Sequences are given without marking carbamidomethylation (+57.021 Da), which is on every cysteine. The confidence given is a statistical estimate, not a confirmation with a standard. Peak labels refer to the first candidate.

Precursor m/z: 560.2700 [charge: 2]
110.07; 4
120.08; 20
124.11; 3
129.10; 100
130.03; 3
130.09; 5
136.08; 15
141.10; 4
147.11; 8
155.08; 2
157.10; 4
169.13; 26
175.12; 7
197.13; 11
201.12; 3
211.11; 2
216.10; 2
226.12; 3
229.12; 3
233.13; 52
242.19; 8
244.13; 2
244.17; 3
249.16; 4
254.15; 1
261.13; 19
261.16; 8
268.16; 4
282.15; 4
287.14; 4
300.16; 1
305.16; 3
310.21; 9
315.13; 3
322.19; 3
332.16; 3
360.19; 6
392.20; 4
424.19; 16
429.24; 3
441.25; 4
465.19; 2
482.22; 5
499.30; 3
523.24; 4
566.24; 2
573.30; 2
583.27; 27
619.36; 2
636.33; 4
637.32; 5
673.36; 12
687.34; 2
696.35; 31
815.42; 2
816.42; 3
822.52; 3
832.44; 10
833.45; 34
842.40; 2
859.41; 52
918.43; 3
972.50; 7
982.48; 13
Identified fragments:
175.12 y1 +R
322.19 y2 +F
482.22 y3 +C
583.27 y4 +T
696.35 y5 +I
859.41 y6 +Y
972.50 y7 +L
261.13 b2 +M(ox)L
424.19 b3 +Y
305.16 y2-NH3
465.19 y3-NH3
566.24 y4-NH3
197.13 b2-CH4SO
360.19 b3-CH4SO
233.13 a2
120.08 imm. F
136.08 imm. Y
Candidates:
1. M(ox)LYITCFR	very high, 99%
Formula: C50H78N12O13S2
Theoretical neutral mass: 1118.5253 Da
Explained intensity: 45%
Cleavages seen: 7 of 7
Species: Homo sapiens
Measured neutral mass: 1118.525 Da
Residues the ladder does not order: none

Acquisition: The sample was obtained from Homo sapiens. Conditions of this sample: strain: HEK293T; material: cells; method: Q Exactive, data-dependent MS/MS. Proteolysis: trypsin. Fragmentation mode: HCD.